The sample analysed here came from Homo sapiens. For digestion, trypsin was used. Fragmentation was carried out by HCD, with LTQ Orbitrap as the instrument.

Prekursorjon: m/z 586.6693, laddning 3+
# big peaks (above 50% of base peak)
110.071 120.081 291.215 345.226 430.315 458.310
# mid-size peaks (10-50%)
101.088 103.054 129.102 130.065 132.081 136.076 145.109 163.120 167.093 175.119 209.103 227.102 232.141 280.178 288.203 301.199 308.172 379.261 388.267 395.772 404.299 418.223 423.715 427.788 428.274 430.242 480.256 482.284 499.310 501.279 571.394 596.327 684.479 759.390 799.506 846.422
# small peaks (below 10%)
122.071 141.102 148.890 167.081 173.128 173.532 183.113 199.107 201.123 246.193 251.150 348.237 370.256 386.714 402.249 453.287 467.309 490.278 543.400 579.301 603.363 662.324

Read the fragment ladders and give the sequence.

Precursor (3+) at m/z 586.6693: neutral mass 1756.986 Da.

Reading from the C-terminal end, the y series starts at water plus a proton (19.018):
y1 175.119: +156.101 = R
y2 288.203: +113.084 = L/I
y3 482.284: +194.081 = H(+57.02)
y4 596.327: +114.043 = N
y5 759.390: +163.063 = Y
y6 846.422: +87.032 = S
End of the y ladder to MH+: 911.57 = an unassigned stretch

b series (read from the N-terminus; start 1.007, a proton):
b1 232.141: +231.134 = S with the terminal +144.10
b2 345.226: +113.085 = L/I
b3 458.310: +113.084 = L/I
b4 571.394: +113.084 = L/I
b5 684.479: +113.085 = L/I
b6 799.506: +115.027 = D

Joining the ladders at b 799.506 and y 846.422: 113.07 = L/I

The assignment is (itraq4)-SLILLDLSYNH(cam)LR, and calculation gives its mass as 1756.996 Da. Caveat: nothing in these steps tells L from I.

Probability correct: 0.90
Fragment matches: 110.071 is imm. H, 136.076 is imm. Y, 145.109 is whole tag, 173.128 is LS-CO internal, 175.119 is y1, 183.113 is LS-H2O internal, 201.123 is LS internal, 232.141 is b1, 280.178 is H(cam)L-CO internal, 288.203 is y2, 308.172 is H(cam)L internal, 345.226 is b2, 423.715 is y6 2+, 430.315 is a3, 458.310 is b3, 480.256 is y7 2+, 482.284 is y3, 543.400 is a4, 571.394 is b4, 579.301 is y4-NH3, 596.327 is y4, 684.479 is b5, 759.390 is y5, 799.506 is b6, 846.422 is y6